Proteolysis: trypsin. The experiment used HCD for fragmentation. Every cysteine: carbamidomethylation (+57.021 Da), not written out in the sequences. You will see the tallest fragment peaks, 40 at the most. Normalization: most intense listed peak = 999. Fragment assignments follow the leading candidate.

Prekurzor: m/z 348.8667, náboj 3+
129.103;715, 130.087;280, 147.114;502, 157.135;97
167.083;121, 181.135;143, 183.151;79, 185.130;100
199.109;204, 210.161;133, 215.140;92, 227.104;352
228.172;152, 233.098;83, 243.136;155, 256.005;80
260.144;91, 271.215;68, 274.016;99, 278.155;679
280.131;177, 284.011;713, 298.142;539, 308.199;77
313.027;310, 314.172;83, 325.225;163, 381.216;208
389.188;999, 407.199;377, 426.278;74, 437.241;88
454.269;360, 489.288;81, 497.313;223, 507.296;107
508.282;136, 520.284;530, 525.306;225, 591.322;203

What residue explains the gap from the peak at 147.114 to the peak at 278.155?
The gap is 131.041, which matches methionine (M), residue mass 131.040.

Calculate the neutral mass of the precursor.
In daltons, 1043.578, from (m/z − 1.00728) × 3.

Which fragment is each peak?
y1 147.114
y2 278.155
y3 407.199
y4 520.284
y5 591.322
b2 228.172
b3 325.225
b4 454.269
b5 525.306
y1-H2O 129.103
y1-NH3 130.087
y2-H2O 260.144
y3-H2O 389.188
b2-H2O 210.161
b3-NH3 308.199
b4-NH3 437.241
b5-H2O 507.296
b5-NH3 508.282
a5 497.313
internal-AL-CO 157.135
internal-AL 185.130
internal-PE-CO 199.109
internal-LE-CO 215.140
internal-PE 227.104
internal-LE 243.136
internal-PEA-H2O 280.131
internal-PEA 298.142
internal-EAL 314.172

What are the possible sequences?
KVPEALEMK (0.99)

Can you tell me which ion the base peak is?
The ion observed at m/z 389.188 is y3-H2O. It represents the last 3 residues (EMK), charge 1+ after loss of water.

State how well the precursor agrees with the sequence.
Using the theoretical m/z of 348.8634, one obtains an error of +9.3 ppm.